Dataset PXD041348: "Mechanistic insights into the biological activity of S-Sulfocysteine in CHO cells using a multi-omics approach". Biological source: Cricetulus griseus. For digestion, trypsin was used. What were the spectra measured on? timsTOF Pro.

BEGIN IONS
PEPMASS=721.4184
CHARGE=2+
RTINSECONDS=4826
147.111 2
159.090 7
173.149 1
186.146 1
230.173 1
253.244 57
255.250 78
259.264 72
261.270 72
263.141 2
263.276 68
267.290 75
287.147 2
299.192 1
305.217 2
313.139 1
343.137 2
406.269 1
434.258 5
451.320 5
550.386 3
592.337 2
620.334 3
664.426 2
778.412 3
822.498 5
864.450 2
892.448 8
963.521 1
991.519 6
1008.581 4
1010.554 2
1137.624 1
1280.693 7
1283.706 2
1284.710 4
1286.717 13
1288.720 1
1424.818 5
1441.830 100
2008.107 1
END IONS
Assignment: (+304.21)-EWTGNVK(+304.21)
ID confidence: highly likely
Lower-ranked matches: none close
Formula: C53[13C]14H106N12[15N]4O18
Theoretical neutral mass: 1440.8222 Da
Matched intensity: 25%
Bond coverage: 5 of 6
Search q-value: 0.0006
From protein: Aspartate aminotransferase (Got1, G3GZZ0)
Position in protein: 319-325
Measured neutral mass: 1440.822 Da
Explained peaks: 451.320 = y1, 550.386 = y2, 664.426 = y3, 822.498 = y5, 1008.581 = y6, 434.258 = b1, 620.334 = b2, 778.412 = b4, 892.448 = b5, 991.519 = b6, 406.269 = a1, 592.337 = a2, 864.450 = a5, 963.521 = a6, 1441.830 = prec, 159.090 = immonium W, 305.217 = cleaved tag